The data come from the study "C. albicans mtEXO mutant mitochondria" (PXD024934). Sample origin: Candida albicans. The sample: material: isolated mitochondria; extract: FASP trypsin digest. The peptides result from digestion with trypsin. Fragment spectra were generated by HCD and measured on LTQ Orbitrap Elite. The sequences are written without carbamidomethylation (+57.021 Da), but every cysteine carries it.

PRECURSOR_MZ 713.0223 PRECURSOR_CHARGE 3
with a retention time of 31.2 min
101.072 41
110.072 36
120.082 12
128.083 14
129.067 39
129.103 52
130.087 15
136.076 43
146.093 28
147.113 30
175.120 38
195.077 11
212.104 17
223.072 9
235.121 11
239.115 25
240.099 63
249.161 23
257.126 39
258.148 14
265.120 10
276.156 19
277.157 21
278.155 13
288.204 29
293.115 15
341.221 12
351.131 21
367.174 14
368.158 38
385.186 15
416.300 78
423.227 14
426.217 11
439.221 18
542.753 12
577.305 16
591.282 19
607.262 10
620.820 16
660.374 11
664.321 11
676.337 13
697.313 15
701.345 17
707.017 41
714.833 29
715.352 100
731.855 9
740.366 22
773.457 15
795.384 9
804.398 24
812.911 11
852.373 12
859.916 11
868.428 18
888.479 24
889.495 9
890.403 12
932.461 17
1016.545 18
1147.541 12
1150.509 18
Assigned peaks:
* 101.072 = a1
* 110.072 = imm(H)
* 129.103 = y1-18
* 130.087 = y1-17
* 147.113 = y1
* 239.115 = b2-18
* 240.099 = b2-17
* 257.126 = b2
* 367.174 = b3-18
* 368.158 = b3-17
* 385.186 = b3
* 416.300 = y3
* 577.305 = y9(2+)
* 620.820 = y10(2+)
* 660.374 = y5
* 676.337 = y11-17(2+)
* 707.017 = parent-18(3+)
* 740.366 = y12-17(2+)
* 773.457 = y6
* 804.398 = y13-17(2+)
* 812.911 = y13(2+)
* 852.373 = b14-18(2+)
* 868.428 = y14-17(2+)
* 888.479 = y7
* 932.461 = y15-17(2+)
* 1016.545 = y8
Peptide call: QQQQQQQSHQDLEDLRK
ID confidence: confident
Alternatives: n/a
Calculated mass: 2136.0308 Da
Explained intensity: 49%
Bonds covered: 11 of 16
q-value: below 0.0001
Source protein: Mitochondrial inner-membrane-bound regulator family protein (FOB64_006670, A0A8H6BTY8)
Precursor neutral mass: 2136.045 Da
Order not fixed by the main ion series: E13-D14, L15-R16